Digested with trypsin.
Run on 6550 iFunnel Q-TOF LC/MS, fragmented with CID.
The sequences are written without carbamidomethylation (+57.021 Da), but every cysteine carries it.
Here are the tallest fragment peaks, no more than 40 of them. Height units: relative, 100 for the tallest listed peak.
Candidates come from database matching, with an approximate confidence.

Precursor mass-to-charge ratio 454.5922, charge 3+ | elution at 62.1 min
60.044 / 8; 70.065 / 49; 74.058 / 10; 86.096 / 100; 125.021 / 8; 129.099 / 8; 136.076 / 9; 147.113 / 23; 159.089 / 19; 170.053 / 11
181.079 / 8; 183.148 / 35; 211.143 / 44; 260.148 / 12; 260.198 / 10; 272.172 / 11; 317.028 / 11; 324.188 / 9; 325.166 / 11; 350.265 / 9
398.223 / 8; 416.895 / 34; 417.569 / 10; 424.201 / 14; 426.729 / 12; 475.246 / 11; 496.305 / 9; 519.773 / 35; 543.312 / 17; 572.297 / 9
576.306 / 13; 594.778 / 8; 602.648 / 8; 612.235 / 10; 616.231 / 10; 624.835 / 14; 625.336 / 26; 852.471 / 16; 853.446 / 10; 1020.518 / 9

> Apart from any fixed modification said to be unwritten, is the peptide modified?
Modifications to report: none.

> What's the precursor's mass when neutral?
Applying (m/z − 1.00728) × 3 yields 1360.755 Da.

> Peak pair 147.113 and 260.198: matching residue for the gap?
Subtraction gives 113.085, which matches the residue mass of leucine or isoleucine (L/I) (113.084).

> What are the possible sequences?
1. LPLWPSHEAALK (99%)

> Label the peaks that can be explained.
60.044 is imm S, 70.065 is imm P, 86.096 is imm L/I, 147.113 is y(1), 159.089 is imm W, 183.148 is a(2), 211.143 is b(2), 260.198 is y(2), 416.895 is y(11)³⁺, 426.729 is y(8)²⁺, 519.773 is y(9)²⁺, 576.306 is y(10)²⁺, 624.835 is y(11)²⁺, 852.471 is y(8), 1020.518 is y(9)-H2O